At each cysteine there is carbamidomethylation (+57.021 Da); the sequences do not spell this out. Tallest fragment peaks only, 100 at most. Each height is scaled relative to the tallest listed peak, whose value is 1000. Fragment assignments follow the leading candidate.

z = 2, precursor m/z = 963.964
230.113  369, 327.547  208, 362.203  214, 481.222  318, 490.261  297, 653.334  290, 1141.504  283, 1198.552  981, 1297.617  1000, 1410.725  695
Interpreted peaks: y13 1297.617, y12 1198.552, b2 230.113, y6 490.261, y4 362.203
Putative IDs:
1) TQESAIVGNTCLYGATGGK, high, 90%
PTMs: only the fixed ones | Formula: C80H131N23O30S | Backbone bonds with an ion: 5 of 18 | Precursor neutral mass: 1925.913 Da | Order taken from the database: T1-Q2, E3-I6, G8-Y13, G14-A15, T16-K19

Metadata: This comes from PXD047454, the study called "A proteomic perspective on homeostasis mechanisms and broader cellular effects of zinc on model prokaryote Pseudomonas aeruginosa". The analysed material came from Pseudomonas aeruginosa PAO1. Recorded for this sample: material: cells; medium: M9 minimal medium; time: 16 h (mid-log phase). Digestion of the proteins employed trypsin. These spectra were measured on Q Exactive.